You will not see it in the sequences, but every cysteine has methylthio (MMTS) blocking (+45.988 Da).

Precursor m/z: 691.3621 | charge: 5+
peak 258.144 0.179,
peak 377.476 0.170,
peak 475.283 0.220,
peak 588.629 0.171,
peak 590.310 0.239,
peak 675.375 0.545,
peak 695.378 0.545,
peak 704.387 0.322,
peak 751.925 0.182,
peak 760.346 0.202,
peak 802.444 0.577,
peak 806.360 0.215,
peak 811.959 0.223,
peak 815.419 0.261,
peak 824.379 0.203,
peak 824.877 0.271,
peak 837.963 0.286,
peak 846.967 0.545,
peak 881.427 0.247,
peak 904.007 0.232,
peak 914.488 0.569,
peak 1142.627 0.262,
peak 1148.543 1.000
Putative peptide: RKELGTLLSHQGSITALQFSHPASSSEDAAVSK
Reliability: 0.60
Lower-ranked matches: none in contention
What each peak is:
258.144 int KE
475.283 y5+
590.310 y6+
695.378 b13-H2O++
704.387 b13++
751.925 b14-H2O++
760.346 y15++
802.444 b15-H2O++
824.379 y16++
824.877 y16++ M+1
837.963 b16-H2O++
846.967 b16++
1148.543 y12+

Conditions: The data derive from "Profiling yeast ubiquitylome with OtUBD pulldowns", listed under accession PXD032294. organism=Saccharomyces cerevisiae. The sample: material: whole cell lysate, affinity pulldown eluate; medium: YPD; time: mid-exponential phase. Digestion enzyme: trypsin. Measurements were performed with Q Exactive as the instrument.